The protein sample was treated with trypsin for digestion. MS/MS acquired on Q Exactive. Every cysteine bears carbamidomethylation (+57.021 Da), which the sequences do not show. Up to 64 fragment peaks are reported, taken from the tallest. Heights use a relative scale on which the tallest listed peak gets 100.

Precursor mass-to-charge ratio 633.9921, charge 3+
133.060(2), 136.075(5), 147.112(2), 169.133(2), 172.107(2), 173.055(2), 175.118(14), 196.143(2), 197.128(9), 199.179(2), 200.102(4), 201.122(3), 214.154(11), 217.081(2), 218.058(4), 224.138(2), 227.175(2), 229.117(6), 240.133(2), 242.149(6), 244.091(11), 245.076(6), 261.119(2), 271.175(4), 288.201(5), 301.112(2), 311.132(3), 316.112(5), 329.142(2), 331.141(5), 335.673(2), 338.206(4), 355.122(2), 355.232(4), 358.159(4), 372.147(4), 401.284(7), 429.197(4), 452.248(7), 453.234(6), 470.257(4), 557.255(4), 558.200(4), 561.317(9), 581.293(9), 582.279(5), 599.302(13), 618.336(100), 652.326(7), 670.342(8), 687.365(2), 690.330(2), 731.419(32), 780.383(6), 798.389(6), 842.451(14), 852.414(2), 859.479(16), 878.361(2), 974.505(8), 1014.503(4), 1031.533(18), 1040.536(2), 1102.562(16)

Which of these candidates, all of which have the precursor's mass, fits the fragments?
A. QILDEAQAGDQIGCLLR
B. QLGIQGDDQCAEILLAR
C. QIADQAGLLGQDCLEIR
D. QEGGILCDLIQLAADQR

QILDEAQAGDQIGCLLR, candidate A.

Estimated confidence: 0.99
Peak identities: [(172.11, "int(AQ-CO)"), (173.06, "int(GD)"), (175.12, "y1"), (199.18, "int(IL-CO)"), (200.10, "int(AQ)"), (201.12, "int(LD-CO)"), (214.15, "a2"), (217.08, "int(DE-CO)"), (218.06, "int(GC)"), (224.14, "b2-H2O"), (227.18, "int(IL)"), (229.12, "int(LD)"), (242.15, "b2"), (244.09, "int(DQ)"), (245.08, "int(DE)"), (271.18, "y2-NH3"), (288.20, "y2"), (301.11, "int(GDQ)"), (311.13, "int(EAQ-H2O)"), (316.11, "int(DEA)"), (329.14, "int(EAQ)"), (331.14, "int(IGC)"), (338.21, "b3-NH3"), (355.23, "b3"), (358.16, "int(LDE)"), (372.15, "int(QAGD)"), (401.28, "y3"), (429.20, "int(LDEA)"), (452.25, "b4-H2O"), (453.23, "b4-NH3"), (470.26, "b4"), (561.32, "y4"), (581.29, "b5-H2O"), (582.28, "b5-NH3"), (599.30, "b5"), (618.34, "y5"), (652.33, "b6-H2O"), (670.34, "b6"), (731.42, "y6"), (780.38, "b7-H2O"), (798.39, "b7"), (842.45, "y7-NH3"), (852.41, "b8-NH3"), (859.48, "y7"), (974.51, "y8"), (1014.50, "y9-NH3"), (1031.53, "y9"), (1102.56, "y10")]